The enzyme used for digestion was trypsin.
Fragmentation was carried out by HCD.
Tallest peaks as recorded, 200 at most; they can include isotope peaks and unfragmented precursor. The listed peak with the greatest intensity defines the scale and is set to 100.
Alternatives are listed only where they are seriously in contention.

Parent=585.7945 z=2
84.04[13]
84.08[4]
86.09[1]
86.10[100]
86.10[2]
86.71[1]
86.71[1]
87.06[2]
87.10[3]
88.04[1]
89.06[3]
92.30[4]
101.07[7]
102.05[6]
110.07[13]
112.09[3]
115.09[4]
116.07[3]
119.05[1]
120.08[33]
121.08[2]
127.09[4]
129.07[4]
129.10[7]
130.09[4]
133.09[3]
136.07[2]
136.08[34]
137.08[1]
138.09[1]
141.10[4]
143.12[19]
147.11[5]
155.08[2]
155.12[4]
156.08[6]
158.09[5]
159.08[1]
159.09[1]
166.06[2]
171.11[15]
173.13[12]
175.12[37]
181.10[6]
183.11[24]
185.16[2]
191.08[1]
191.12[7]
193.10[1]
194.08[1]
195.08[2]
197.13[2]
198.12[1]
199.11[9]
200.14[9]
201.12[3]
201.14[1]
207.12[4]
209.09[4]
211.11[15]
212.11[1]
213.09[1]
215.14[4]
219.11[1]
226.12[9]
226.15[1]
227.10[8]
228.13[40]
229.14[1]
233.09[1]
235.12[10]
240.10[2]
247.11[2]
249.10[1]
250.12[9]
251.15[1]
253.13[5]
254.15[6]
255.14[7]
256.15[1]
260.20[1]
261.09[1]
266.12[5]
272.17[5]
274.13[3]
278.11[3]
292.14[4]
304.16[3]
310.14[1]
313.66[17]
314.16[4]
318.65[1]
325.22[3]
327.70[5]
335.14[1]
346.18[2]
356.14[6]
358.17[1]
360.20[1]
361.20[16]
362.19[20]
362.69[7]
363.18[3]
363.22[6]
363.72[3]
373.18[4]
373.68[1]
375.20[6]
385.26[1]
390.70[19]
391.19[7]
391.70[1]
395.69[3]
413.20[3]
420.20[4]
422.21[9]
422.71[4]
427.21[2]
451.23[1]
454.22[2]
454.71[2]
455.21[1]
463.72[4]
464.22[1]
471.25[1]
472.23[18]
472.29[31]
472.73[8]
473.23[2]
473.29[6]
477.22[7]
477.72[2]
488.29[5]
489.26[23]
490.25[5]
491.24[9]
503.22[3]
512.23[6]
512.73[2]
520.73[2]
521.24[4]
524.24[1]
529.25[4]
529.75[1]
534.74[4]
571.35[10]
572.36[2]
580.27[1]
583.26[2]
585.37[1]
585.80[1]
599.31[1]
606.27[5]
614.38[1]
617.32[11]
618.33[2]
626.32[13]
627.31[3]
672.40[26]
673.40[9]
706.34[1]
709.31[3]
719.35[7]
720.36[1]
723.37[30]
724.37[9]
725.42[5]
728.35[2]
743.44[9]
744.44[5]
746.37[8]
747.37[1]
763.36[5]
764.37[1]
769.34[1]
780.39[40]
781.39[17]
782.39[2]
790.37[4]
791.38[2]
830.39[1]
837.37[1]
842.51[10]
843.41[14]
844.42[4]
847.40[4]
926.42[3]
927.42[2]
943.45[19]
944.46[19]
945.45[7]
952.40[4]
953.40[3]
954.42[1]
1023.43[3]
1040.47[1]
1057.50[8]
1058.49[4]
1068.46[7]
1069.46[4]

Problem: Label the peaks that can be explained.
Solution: 175.12 -> y1 +R; 361.20 -> y2 +W; 489.26 -> y3 +Q; 626.32 -> y4 +H; 313.66 -> y4²⁺; 723.37 -> y5 +P; 362.19 -> y5²⁺; 780.39 -> y6 +G; 390.70 -> y6²⁺; 943.45 -> y7 +Y; 472.23 -> y7²⁺; 1057.50 -> y8 +N; 529.25 -> y8²⁺; 228.13 -> b2 +LN; 391.19 -> b3 +Y; 158.09 -> y1-NH3; 471.25 -> y3-H2O; 706.34 -> y5-NH3; 763.36 -> y6-NH3; 926.42 -> y7-NH3; 463.72 -> y7-NH3²⁺; 1040.47 -> y8-NH3; 520.73 -> y8-NH3²⁺; 211.11 -> b2-NH3; 200.14 -> a2; 585.80 -> precursor²⁺; 127.09 -> int. GP-CO; 155.08 -> int. GP; 207.12 -> int. PH-CO; 235.12 -> int. PH; 250.12 -> int. NY-CO; 266.12 -> int. HQ; 278.11 -> int. NY; 292.14 -> int. GPH; 335.14 -> int. NYG; 363.18 -> int. PHQ; 420.20 -> int. GPHQ; 84.04 -> immonium Q-NH3; 86.10 -> immonium L/I; 87.06 -> immonium N; 101.07 -> immonium Q; 110.07 -> immonium H; 112.09 -> immonium R-NH3; 136.08 -> immonium Y; 159.09 -> immonium W; 137.08 -> immonium Y isotope; 201.14 -> a2 isotope; 229.14 -> b2 isotope; 314.16 -> y4²⁺ isotope; 362.69 -> y5²⁺ isotope; 464.22 -> y7-NH3²⁺ isotope; 472.73 -> y7²⁺ isotope; 473.23 -> y7²⁺ 2nd isotope; 529.75 -> y8²⁺ isotope; 724.37 -> y5 isotope; 764.37 -> y6-NH3 isotope; 781.39 -> y6 isotope; 782.39 -> y6 2nd isotope; 927.42 -> y7-NH3 isotope; 944.46 -> y7 isotope; 1058.49 -> y8 isotope

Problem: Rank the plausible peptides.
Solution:
1) LNYGPHQWR - near certain